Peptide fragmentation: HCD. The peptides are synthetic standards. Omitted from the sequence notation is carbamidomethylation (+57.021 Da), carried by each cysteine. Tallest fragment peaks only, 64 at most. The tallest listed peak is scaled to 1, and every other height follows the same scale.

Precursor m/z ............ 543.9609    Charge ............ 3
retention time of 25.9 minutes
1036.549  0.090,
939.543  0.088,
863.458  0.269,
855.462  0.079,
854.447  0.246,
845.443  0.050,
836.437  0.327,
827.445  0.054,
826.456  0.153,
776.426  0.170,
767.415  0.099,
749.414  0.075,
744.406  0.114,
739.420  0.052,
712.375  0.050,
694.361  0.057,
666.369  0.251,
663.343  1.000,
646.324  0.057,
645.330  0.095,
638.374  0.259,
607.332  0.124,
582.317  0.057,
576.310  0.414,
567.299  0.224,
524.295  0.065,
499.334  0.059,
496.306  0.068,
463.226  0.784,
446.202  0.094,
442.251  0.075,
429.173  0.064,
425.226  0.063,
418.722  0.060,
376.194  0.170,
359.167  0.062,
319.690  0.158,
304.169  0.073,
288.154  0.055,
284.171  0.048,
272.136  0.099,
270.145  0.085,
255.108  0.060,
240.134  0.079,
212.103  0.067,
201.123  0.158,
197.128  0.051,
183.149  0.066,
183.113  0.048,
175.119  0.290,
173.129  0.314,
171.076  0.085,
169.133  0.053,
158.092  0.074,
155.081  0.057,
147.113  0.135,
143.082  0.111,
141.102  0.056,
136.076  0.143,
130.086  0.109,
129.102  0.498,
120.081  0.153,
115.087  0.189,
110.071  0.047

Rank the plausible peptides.
AAPRGNVTSLSLSSNR 0.99

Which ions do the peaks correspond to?
663.343	y_6
463.226	y_4
576.310	y_5
836.437	b_9-H2O
173.129	int. VT-CO
175.119	y_1
863.458	y_8
638.374	a_7
666.369	b_7
854.447	b_9
567.299	b_6
115.087	a_2
376.194	y_3
776.426	y_7
201.123	int. VT
826.456	a_9
744.406	y_14++
143.082	b_2
272.136	y_2-NH3
767.415	b_8
645.330	y_6-H2O
446.202	y_4-NH3
1036.549	b_11-H2O
270.145	int. VTS-H2O
240.134	b_3
158.092	y_1-NH3
524.295	int. PRGNV
425.226	int. PRGN
359.167	y_3-NH3
418.722	b_9-H2O++
288.154	int. VTS
739.420	a_8
845.443	y_8-H2O
183.113	int. VT-H2O

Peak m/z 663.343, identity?
The signal at m/z 663.343 is annotated y_6: the last 6 residues (SLSSNR), charge 1+.

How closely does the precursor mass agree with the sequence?
Expected m/z 543.9604; deviation +0.9 ppm.